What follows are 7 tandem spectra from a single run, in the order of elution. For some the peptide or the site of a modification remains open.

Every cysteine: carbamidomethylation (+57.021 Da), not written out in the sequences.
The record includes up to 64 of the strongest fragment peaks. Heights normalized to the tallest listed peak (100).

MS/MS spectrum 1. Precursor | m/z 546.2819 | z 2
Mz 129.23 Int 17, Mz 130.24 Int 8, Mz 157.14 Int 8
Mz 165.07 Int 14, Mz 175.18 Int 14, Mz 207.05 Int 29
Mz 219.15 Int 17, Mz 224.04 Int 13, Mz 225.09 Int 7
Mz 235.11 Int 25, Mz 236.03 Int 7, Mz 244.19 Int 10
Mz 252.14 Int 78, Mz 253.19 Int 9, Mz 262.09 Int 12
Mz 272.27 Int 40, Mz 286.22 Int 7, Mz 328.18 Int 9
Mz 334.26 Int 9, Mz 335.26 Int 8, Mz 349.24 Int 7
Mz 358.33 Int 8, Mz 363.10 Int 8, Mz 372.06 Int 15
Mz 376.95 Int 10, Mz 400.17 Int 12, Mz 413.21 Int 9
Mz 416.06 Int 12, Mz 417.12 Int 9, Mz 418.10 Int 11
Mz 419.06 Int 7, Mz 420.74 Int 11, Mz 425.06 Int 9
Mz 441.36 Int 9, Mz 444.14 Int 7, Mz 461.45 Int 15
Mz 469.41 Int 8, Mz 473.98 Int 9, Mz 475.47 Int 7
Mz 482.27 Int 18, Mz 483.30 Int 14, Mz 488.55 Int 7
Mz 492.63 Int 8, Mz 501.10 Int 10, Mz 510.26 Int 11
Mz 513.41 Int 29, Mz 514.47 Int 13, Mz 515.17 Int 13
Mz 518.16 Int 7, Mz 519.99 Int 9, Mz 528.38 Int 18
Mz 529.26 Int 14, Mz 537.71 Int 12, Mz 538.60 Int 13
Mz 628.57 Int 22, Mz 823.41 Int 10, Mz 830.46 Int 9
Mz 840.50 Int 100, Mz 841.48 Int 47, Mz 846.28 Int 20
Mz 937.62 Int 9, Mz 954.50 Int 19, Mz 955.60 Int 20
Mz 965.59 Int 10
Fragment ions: 175.18: y1; 272.27: y2; 513.41: y4; 628.57: y5; 840.50: y7; 420.74: y7^2; 954.50: y8; 252.14: b2; 349.24: b3; 157.14: y1-H2O; 235.11: b2-NH3; 514.47: y4 13C; 841.48: y7 13C
Plausible peptides:
#1 HNPDDIKPR (99%)
Bond coverage: 7 of 8 | Protein's organism: Homo sapiens

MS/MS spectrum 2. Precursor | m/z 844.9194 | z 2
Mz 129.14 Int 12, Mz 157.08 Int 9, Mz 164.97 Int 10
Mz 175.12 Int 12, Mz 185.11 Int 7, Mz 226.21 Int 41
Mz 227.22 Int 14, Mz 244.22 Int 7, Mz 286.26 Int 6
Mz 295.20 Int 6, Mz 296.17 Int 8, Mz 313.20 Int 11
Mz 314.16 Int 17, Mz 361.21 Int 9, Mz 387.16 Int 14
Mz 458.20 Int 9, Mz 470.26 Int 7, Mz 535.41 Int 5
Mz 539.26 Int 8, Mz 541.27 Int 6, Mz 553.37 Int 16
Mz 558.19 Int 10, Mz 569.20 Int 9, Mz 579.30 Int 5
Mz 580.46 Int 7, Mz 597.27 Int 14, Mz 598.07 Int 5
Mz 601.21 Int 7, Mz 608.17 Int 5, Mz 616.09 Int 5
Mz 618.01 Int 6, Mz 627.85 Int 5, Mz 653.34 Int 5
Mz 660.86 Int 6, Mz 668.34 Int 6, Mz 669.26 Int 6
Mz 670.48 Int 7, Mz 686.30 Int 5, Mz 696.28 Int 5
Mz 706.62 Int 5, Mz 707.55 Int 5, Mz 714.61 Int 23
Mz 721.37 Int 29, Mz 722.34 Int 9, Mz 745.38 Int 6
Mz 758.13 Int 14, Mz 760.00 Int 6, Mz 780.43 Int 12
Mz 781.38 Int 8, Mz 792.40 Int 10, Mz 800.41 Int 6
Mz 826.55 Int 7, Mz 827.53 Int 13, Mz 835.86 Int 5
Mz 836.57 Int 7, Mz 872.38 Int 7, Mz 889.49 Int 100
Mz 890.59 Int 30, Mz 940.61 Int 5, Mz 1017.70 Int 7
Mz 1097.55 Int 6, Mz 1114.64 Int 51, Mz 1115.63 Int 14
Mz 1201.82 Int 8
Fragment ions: 553.37: y5; 721.37: y7; 792.40: y8; 889.49: y9; 1017.70: y10; 1114.64: y11; 1201.82: y12; 714.61: y14^2; 800.41: b8; 295.20: y2-NH3; 872.38: y9-NH3; 1097.55: y11-NH3; 244.22: b3-H2O; 470.26: b5-H2O; 157.08: b2-H2O or y1-H2O; 175.12: b2 or y1; 558.19: b6-NH3 or y11^2; 758.13: y15^2 or b16^2; 722.34: y7 13C; 890.59: y9 13C; 1115.63: y11 13C
Plausible peptides:
#1 SSSPESPKPAPAPGSHR (99%)
Bond coverage: 8 of 16 | Protein's organism: Homo sapiens

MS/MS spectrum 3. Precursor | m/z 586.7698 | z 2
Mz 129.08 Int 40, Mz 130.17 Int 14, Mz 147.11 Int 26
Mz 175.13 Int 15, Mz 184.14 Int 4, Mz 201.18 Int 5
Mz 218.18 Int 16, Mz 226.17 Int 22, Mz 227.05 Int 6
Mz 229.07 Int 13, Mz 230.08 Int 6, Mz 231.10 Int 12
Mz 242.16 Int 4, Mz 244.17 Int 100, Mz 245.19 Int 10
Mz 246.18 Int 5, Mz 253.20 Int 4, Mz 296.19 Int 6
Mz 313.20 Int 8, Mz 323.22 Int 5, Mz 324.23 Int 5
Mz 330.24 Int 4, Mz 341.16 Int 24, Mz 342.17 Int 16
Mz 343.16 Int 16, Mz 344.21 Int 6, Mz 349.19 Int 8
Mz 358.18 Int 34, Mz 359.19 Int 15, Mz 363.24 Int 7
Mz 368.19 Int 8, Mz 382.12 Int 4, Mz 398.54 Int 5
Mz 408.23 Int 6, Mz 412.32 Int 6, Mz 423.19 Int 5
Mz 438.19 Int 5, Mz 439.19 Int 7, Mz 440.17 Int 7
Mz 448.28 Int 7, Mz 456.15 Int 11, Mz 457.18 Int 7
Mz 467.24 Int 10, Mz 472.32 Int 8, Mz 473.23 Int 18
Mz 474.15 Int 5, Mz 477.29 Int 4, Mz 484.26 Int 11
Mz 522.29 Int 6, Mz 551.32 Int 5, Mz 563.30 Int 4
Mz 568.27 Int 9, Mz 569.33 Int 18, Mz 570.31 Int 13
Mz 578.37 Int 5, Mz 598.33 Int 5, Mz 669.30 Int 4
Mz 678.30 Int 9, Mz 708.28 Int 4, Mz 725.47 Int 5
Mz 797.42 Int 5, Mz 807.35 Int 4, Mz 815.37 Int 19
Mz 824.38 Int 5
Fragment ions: 147.11: y1; 218.18: y2; 349.19: y3; 448.28: y4; 563.30: y5; 678.30: y6; 815.37: y7; 408.23: y7^2; 472.32: y8^2; 230.08: b2; 358.18: b3; 824.38: b7; 129.08: y1-H2O; 201.18: y2-NH3; 797.42: y7-H2O; 341.16: b3-NH3; 477.29: b4-H2O; 708.28: b6-NH3; 807.35: b7-NH3; 330.24: a3; 467.24: a4
Plausible peptides:
#1 NDKHDDVMAK (99%)
Bond coverage: 8 of 9 | Protein's organism: Homo sapiens

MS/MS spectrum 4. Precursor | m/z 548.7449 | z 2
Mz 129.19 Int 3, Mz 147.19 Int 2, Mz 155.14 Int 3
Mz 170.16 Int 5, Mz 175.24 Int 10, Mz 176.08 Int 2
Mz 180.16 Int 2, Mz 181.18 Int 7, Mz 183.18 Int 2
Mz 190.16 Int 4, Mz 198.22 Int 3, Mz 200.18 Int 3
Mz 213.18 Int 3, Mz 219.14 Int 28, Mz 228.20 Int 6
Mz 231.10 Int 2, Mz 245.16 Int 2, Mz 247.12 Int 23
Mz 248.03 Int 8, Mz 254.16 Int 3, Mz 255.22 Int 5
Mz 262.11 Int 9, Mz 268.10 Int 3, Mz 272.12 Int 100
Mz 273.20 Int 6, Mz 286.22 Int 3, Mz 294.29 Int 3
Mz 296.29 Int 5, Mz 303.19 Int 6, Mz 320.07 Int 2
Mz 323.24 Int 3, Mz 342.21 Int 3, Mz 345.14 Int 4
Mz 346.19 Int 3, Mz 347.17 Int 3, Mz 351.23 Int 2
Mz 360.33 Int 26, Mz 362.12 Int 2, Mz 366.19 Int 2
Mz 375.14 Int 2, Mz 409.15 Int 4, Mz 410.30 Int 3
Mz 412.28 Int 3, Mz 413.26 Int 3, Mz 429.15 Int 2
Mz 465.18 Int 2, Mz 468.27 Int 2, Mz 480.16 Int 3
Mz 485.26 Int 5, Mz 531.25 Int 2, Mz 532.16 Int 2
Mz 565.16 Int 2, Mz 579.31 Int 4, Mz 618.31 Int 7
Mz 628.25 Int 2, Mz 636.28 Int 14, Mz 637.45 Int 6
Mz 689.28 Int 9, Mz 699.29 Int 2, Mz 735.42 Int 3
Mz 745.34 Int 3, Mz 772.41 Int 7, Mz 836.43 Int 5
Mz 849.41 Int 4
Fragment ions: 147.19: y1; 294.29: y2; 351.23: y3; 465.18: y5; 262.11: y6^2; 579.31: y7; 636.28: y8; 735.42: y9; 849.41: y10; 248.03: b2; 362.12: b3; 689.28: b8; 345.14: b3-NH3; 637.45: y8 13C
Plausible peptides:
#1 SCNVGGGGGGFK (90%)
Bond coverage: 10 of 11 | Protein's organism: Homo sapiens

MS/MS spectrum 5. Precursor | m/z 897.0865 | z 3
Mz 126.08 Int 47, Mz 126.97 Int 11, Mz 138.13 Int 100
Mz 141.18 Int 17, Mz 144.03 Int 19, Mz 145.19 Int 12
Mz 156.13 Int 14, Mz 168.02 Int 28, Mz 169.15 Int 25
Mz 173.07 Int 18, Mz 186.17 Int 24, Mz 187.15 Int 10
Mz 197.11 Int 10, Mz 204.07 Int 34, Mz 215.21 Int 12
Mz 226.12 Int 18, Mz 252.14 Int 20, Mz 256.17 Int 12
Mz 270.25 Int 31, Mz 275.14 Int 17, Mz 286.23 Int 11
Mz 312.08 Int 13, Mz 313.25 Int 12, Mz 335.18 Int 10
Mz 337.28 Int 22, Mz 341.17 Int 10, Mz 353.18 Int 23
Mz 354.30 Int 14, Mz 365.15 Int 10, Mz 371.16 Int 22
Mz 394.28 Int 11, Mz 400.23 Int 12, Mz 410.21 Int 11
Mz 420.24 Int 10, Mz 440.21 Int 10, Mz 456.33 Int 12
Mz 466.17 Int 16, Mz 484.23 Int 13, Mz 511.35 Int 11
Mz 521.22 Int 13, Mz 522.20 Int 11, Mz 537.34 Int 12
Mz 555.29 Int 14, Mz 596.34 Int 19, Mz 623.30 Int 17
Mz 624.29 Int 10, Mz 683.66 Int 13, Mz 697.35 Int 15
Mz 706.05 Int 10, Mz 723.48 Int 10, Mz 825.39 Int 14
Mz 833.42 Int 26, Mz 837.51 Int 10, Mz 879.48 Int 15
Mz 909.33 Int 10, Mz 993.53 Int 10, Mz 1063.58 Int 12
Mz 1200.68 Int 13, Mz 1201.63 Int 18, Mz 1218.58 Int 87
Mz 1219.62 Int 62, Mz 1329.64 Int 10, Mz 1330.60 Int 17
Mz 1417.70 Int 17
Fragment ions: none
Plausible peptides: no confident match

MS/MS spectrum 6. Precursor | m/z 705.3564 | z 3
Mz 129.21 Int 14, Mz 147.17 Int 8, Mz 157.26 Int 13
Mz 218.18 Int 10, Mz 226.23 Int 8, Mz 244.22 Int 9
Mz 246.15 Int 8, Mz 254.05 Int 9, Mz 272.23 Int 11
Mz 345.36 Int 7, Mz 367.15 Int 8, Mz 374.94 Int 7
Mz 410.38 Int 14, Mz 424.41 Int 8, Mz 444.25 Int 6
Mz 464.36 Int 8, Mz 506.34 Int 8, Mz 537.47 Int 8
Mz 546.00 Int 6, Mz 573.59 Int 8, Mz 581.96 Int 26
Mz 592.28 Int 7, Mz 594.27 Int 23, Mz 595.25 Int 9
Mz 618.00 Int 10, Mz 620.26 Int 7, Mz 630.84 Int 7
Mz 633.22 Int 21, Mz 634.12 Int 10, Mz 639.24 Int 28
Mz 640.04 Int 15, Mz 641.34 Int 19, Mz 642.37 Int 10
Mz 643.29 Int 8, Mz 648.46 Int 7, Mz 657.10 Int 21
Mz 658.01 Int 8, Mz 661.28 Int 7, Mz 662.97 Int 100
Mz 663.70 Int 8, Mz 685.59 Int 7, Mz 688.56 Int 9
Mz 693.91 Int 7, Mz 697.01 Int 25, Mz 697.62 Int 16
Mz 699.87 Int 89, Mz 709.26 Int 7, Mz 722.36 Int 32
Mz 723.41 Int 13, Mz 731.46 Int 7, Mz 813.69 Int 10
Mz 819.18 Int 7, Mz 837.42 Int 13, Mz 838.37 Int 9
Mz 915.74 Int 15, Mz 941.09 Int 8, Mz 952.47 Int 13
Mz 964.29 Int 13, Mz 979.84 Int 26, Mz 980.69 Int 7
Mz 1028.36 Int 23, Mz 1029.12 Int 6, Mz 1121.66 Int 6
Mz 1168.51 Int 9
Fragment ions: 147.17: y1; 218.18: y2; 537.47: y5; 722.36: y7; 837.42: y8; 952.47: y9; 1168.51: y11; 979.84: y18^2; 254.05: b2; 367.15: b3; 620.26: b5; 374.94: b6^2; 424.41: b7^2; 581.96: b10^2; 639.24: b11^2; 697.01: b12^2; 633.22: b17^3; 648.46: y6-NH3; 506.34: b4-NH3; 731.46: b6-NH3; 226.23: a2; 129.21: a1 or y1-H2O; 723.41: y7 13C
Plausible peptides:
#1 RPLRPQVVTDDDGQAPEAK and a sodium ion in place of a proton (+21.982 Da), position not fixed by the fragments (90%)
Protein's organism: Homo sapiens

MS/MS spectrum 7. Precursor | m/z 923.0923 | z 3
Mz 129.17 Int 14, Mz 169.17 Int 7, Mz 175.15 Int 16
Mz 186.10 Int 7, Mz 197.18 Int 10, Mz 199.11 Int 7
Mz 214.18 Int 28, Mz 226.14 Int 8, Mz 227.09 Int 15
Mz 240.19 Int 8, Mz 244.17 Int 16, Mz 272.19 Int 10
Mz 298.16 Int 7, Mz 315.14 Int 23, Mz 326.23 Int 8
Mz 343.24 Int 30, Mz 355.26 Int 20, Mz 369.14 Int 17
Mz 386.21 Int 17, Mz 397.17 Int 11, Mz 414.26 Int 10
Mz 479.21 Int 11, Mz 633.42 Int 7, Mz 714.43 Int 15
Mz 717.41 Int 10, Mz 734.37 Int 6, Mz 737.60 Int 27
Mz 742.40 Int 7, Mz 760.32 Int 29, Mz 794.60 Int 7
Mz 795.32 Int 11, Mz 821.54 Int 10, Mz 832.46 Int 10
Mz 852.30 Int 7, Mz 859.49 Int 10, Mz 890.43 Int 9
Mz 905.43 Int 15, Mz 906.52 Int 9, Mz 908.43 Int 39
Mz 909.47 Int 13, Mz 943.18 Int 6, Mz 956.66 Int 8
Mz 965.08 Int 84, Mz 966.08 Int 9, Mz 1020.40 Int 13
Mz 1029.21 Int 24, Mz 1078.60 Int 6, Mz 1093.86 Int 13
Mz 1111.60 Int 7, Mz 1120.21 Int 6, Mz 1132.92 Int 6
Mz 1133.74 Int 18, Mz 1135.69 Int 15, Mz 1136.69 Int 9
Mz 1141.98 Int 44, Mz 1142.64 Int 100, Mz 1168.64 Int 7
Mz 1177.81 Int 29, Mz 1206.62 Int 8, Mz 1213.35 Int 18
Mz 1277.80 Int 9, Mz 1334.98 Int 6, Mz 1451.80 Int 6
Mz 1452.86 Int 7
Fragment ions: 175.15: y1; 633.42: y6; 734.37: y7; 821.54: y8; 908.43: y9; 1078.60: y11; 1135.69: y12; 1206.62: y13; 1451.80: y16; 795.32: y17^2; 965.08: y20^2; 1029.21: y21^2; 1093.86: y22^2; 1141.98: y23^2; 1177.81: y24^2; 1213.35: y25^2; 1277.80: y26^2; 1334.98: y27^2; 214.18: b2; 343.24: b3; 414.26: b4; 1111.60: b23^2; 272.19: y2-NH3; 1168.64: y24-H2O^2; 197.18: b2-NH3; 326.23: b3-NH3; 397.17: b4-NH3; 186.10: a2; 315.14: a3; 386.21: a4; 717.41: y7-NH3 or y16-H2O^2; 890.43: y27^3 or y9-H2O; 909.47: y9 13C; 1136.69: y12 13C
Plausible peptides:
#1 VNEAAPEKPQDDSGTAGGISSTSASVNR + a sodium ion in place of a proton (+21.982 Da) (site open) (90%)
Protein's organism: Homo sapiens

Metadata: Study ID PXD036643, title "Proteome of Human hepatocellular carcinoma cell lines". Organism of origin: Homo sapiens. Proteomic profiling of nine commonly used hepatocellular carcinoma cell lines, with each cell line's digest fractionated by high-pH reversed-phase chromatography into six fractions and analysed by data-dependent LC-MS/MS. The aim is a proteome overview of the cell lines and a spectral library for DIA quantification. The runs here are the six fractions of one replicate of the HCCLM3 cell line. Cells lysed in T-PER with sonication, FASP trypsin digestion, high-pH reversed-phase tip fractionation into six fractions; nanoLC C18 80-min gradient on Orbitrap Fusion Lumos, DDA with HCD and ion-trap MS2. Sample conditions: run type: fraction series; strain: HCCLM3; material: cultured cells; health: hepatocellular carcinoma; medium: DMEM with 10% fetal bovine serum; extract: whole-cell lysate tryptic peptides, high-pH reversed-phase fractionated; fraction: 2. The protease here was trypsin. Which fragmentation method? HCD. The fragment scans are low resolution (about ±0.5 m/z).